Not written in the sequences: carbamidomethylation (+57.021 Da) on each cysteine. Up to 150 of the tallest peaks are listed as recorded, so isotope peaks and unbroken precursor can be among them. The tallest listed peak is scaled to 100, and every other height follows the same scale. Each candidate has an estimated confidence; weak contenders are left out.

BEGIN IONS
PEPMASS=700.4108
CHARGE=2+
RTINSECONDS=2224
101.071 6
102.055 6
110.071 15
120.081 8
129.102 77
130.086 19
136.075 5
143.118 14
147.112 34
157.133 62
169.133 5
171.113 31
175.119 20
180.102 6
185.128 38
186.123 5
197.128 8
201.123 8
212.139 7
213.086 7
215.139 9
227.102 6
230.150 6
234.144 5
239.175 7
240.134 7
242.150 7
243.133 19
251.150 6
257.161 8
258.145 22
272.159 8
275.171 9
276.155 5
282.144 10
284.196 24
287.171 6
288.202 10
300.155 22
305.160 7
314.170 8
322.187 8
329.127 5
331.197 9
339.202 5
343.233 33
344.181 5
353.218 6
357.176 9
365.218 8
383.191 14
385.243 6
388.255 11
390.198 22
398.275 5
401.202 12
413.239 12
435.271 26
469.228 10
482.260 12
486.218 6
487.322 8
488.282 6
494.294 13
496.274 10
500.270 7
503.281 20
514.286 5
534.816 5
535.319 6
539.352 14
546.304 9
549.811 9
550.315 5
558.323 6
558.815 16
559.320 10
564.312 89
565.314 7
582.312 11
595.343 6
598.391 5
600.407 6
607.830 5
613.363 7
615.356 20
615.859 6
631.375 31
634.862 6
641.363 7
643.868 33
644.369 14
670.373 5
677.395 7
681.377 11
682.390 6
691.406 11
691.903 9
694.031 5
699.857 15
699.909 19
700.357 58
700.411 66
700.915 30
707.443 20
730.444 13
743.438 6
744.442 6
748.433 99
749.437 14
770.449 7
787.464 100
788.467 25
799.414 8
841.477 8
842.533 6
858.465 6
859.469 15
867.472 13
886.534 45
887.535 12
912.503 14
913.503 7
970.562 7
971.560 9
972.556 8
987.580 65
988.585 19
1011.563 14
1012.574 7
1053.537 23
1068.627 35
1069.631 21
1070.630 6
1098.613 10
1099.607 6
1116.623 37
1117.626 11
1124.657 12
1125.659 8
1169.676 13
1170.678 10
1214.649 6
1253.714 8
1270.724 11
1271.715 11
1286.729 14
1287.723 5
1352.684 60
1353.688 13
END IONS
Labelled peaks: y1 147.112; y2 276.155; y3 390.198; y4 503.281; y5 631.375; y6 730.444; y7 787.464; y8 886.534; y9 987.580; y9^2 494.294; y10 1116.623; y10^2 558.815; y11^2 615.356; y12 1286.729; y12^2 643.868; b2 171.113; b3 284.196; b4 413.239; b5 514.286; b7 670.373; b11 1124.657; b12 1253.714; y1-H2O 129.102; y1-NH3 130.086; y2-H2O 258.145; y9-NH3 970.562; y10-H2O 1098.613; y10-H2O^2 549.811; y12-H2O^2 634.862; b5-H2O 496.274; b6-H2O 595.343; a2 143.118; a4 385.243; precursor-H2O^2 691.406; precursor^2 700.411; internal GLE-H2O 282.144; internal GLE 300.155; internal LET 344.181; internal INE 357.176; internal GVKI 398.275; internal GLET 401.202; imm. E 102.055; y10-H2O^2+i 550.315; y10^2+i 559.320; y11^2+i 615.859; y12^2+i 644.369; precursor-H2O^2+i 691.903; precursor^2+i 700.915; y7+i 788.467; y8+i 887.535; y9+i 988.585; y10-H2O+i 1099.607; y10+i 1117.626; b11+i 1125.659; y12+i 1287.723
Candidate peptides:
1) IGLETVGVKINEK	high, 99%
Molecular formula: C62H110N16O20
Theoretical neutral mass: 1398.8082 Da
Precursor mass error: -0.8 ppm
Intensity explained: 45%
Source protein: Thioredoxin reductase 1, cytoplasmic (TXNRD1, Q16881)
Protein positions: 450-462
Taxon: Homo sapiens
Residues the ladder does not order: none

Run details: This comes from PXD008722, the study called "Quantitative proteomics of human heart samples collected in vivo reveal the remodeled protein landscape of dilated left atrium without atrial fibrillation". Sample source (organism): Homo sapiens. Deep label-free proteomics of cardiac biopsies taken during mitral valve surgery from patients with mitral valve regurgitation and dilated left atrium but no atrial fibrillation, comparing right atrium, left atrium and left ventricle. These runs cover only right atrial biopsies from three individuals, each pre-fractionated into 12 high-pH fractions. Conditions of this sample: material: right atrium biopsy; clinical group: mitral valve regurgitation; fraction: 12. For digestion, trypsin was used. Instrument and fragmentation method: Q Exactive, HCD.